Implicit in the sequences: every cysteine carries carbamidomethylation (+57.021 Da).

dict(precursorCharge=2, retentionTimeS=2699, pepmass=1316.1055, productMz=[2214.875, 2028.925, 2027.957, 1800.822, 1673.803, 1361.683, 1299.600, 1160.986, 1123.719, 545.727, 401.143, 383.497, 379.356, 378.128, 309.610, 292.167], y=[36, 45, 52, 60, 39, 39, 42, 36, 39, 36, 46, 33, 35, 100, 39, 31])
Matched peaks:
378.128 → b3+
1299.600 → y10+
1800.822 → y14+
2027.957 → y16+
Suggested sequence: DDFLLNLEENEENSFLEYEIR (prob. 60%)
Neutral mass: 2630.196 Da

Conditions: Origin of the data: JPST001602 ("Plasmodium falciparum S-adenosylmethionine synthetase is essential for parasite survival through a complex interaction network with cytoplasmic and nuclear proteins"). Biotin labelling (50 µM); streptavidin bead enrichment; SP3 tryptic digestion; nanoLC on HSS-T3 C18 with a 40-min gradient; Orbitrap Exploris 480 positive-mode DDA Top10; label-free quantification in MaxQuant; three technical replicates. Sample conditions: organism: Plasmodium falciparum; strain: NF54; extract: streptavidin pull-down of biotinylated proteins; method: nanoLC-MS/MS Orbitrap Exploris 480 DDA positive mode. Enzyme used for proteolysis: trypsin. Fragmentation = HCD.